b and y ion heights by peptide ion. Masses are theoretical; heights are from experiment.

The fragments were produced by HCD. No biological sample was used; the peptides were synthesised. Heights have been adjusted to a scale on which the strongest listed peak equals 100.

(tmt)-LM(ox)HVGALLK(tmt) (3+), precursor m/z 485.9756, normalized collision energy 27
picco 489.3598: 100 (y2)
picco 730.5024: 84 (y5)
picco 314.1779: 77 (b3 2+)
picco 427.7414: 77 (b6 2+)
picco 376.2757: 75 (y1)
picco 627.3486: 55 (b3)
picco 363.7121: 49 (b4 2+)
picco 392.2229: 49 (b5 2+)
picco 484.2834: 38 (b7 2+)
picco 602.4438: 34 (y3)
picco 673.4810: 17 (y4)
picco 490.2897: 14 (b2)
picco 540.8255: 6 (b8 2+)
picco 415.2891: 5 (y6 2+)
picco 829.5709: 5 (y6)
picco 301.7256: 2 (y3 2+)
picco 343.2543: 2 (b1)
picco 726.4170: 2 (b4)
picco 245.1835: 1 (y2 2+)
picco 854.4756: 1 (b6)

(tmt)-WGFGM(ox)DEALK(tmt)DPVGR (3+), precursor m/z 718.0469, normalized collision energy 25
picco 428.2616: 100 (y4)
picco 862.9396: 72 (b11 2+)
picco 607.3588: 20 (y9 2+)
picco 542.8375: 8 (y8 2+)
picco 416.2495: 6 (b1)
picco 939.4232: 6 (b6)
picco 175.1190: 4 (y1)
picco 805.4261: 4 (b10 2+)
picco 868.9456: 4 (y14 2+)

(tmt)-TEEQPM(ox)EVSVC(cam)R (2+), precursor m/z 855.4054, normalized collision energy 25
picco 717.3616: 100 (b4)
picco 589.3031: 68 (b3)
picco 993.4492: 61 (y8)
picco 814.4144: 48 (b5)
picco 620.3185: 47 (y5)
picco 460.2605: 45 (b2)
picco 1121.5078: 36 (y9)
picco 175.1190: 31 (y1)
picco 1090.4924: 29 (b7)
picco 331.2179: 28 (b1)
picco 1250.5504: 25 (y10)
picco 1189.5608: 23 (b8)
picco 521.2501: 22 (y4)
picco 1379.5930: 17 (y11)
picco 335.1496: 12 (y2)
picco 749.3610: 7 (y6)
picco 1276.5929: 7 (b9)
picco 961.4498: 6 (b6)
picco 434.2180: 5 (y3)

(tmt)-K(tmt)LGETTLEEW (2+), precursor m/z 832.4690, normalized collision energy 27
picco 665.9028: 100 (b8 2+)
picco 730.4241: 91 (b9 2+)
picco 601.3815: 61 (b7 2+)
picco 544.8394: 52 (b6 2+)
picco 205.0972: 42 (y1)
picco 494.3156: 18 (b5 2+)
picco 587.4281: 16 (b1)
picco 334.1397: 14 (y2)
picco 700.5121: 8 (b2)
picco 886.5762: 7 (b4)
picco 463.1823: 6 (y3)
picco 1088.6716: 6 (b6)
picco 1201.7556: 5 (b7)
picco 1330.7982: 5 (b8)
picco 987.6239: 4 (b5)
picco 576.2664: 3 (y4)
picco 757.5336: 2 (b3)
picco 677.3141: 1 (y5)
picco 778.3618: 1 (y6)

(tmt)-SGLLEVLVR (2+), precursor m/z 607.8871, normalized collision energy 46
picco 729.4344: 100 (b5)
picco 175.1190: 62 (y1)
picco 487.3078: 44 (b3)
picco 600.3918: 43 (b4)
picco 828.5028: 23 (b6)
picco 486.3398: 21 (y4)
picco 374.2237: 15 (b2)
picco 317.2022: 8 (b1)
picco 274.1874: 7 (y2)
picco 387.2714: 6 (y3)
picco 898.5720: 6 (y8)
picco 615.3824: 5 (y5)
picco 941.5869: 4 (b7)
picco 841.5505: 2 (y7)

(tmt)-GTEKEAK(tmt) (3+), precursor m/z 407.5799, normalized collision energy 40
picco 447.3128: 100 (y2)
picco 376.2757: 94 (y1)
picco 517.2819: 56 (b3)
picco 388.2393: 55 (b2)
picco 576.3555: 38 (y3)
picco 287.1917: 22 (b1)
picco 645.3769: 16 (b4)
picco 387.7134: 14 (b5 2+)
picco 224.1601: 2 (y2 2+)
picco 704.4504: 2 (y4)

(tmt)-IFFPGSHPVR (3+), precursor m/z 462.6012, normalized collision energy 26
picco 371.2401: 100 (y3)
picco 637.3911: 72 (b3)
picco 375.2063: 61 (y7 2+)
picco 490.3227: 59 (b2)
picco 652.3525: 33 (y6)
picco 508.2990: 32 (y4)
picco 749.4053: 31 (y7)
picco 878.4974: 29 (b6)
picco 254.6532: 22 (y4 2+)
picco 791.4653: 15 (b5)
picco 595.3311: 13 (y5)
picco 343.2543: 12 (b1)
picco 175.1190: 10 (y1)
picco 298.1692: 10 (y5 2+)
picco 326.6799: 3 (y6 2+)
picco 448.7405: 3 (y8 2+)
picco 186.1237: 2 (y3 2+)
picco 274.1874: 2 (y2)
picco 606.3423: 2 (b9 2+)
picco 896.4737: 1 (y8)
picco 1043.5421: 1 (y9)

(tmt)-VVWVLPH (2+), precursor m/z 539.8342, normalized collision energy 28
picco 253.1295: 100 (y2)
picco 826.5388: 75 (b5)
picco 713.4548: 39 (b4)
picco 156.0768: 14 (y1)
picco 614.3864: 11 (b3)
picco 366.2136: 6 (y3)
picco 428.3070: 6 (b2)
picco 329.2386: 4 (b1)

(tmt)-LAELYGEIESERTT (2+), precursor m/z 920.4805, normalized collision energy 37
picco 543.3340: 100 (b3)
picco 343.2543: 89 (b1)
picco 656.4180: 59 (b4)
picco 414.2914: 52 (b2)
picco 1005.5454: 48 (b7)
picco 593.2889: 38 (y5)
picco 377.2143: 36 (y3)
picco 819.4814: 32 (b5)
picco 1021.4796: 23 (y9)
picco 835.4156: 22 (y7)
picco 810.4276: 20 (b12 2+)
picco 1184.5430: 20 (y10)
picco 876.5028: 17 (b6)
picco 1497.7068: 17 (y13)
picco 1297.6271: 16 (y11)
picco 1118.6295: 12 (b8)
picco 1247.6721: 11 (b9)
picco 1426.6697: 10 (y12)
picco 722.3315: 7 (y6)
picco 860.9514: 7 (b13 2+)
picco 221.1132: 6 (y2)
picco 506.2569: 5 (y4)
picco 964.4582: 5 (y8)
picco 1334.7041: 4 (b10)
picco 1463.7467: 3 (b11)
picco 120.0655: 2 (y1)

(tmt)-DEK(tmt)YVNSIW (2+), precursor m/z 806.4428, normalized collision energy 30
picco 647.8558: 100 (b7 2+)
picco 704.3978: 83 (b8 2+)
picco 604.3398: 34 (b6 2+)
picco 547.3184: 17 (b5 2+)
picco 345.1971: 9 (b1)
picco 497.7841: 8 (b4 2+)
picco 205.0972: 6 (y1)
picco 474.2397: 4 (b2)
picco 318.1812: 3 (y2)
picco 1093.6294: 3 (b5)
picco 831.4976: 2 (b3)
picco 994.5610: 2 (b4)
picco 1138.6458: 2 (y7)
picco 1207.6724: 2 (b6)
picco 1267.6884: 2 (y8)
picco 1294.7043: 2 (b7)